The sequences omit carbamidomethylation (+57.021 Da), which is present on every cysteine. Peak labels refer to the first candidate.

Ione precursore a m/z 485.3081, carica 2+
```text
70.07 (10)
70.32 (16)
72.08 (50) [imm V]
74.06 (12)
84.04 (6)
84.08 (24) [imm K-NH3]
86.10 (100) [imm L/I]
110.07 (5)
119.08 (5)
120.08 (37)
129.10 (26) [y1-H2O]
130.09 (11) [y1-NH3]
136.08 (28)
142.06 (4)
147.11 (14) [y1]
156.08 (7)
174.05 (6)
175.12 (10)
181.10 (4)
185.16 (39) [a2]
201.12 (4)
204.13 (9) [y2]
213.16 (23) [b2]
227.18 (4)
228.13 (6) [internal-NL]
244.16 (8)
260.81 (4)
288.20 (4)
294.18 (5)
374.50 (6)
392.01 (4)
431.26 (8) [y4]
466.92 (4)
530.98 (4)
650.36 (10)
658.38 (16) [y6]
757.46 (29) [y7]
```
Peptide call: VLVNLNLGK
How sure: confident, 99%
Other contenders: nothing close
Elemental formula: C44H80N12O12
Theoretical neutral mass: 968.6019 Da
Precursor error: -0.2 ppm
Backbone bonds with an ion: 5 of 8
Source protein: Xanthine dehydrogenase, molybdenum binding subunit apoprotein (Fjoh_4200, A5FC64)
Protein positions: 597-605
Neutral mass: 968.602 Da

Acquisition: The sample was prepared from Flavobacterium johnsoniae. Recorded for this sample: strain: CJ1827 (streptomycin-resistant derivative of ATCC 17061); material: cell lysate; medium: Casitone Yeast Extract (CYE); extract: anti-GFP co-immunoprecipitation after DSSO cross-linking. Enzyme used for proteolysis: trypsin. Instrument of acquisition: Q Exactive Plus. These are deconvoluted peaks, so an ion of higher charge, the precursor included, can appear at its 1+ m/z.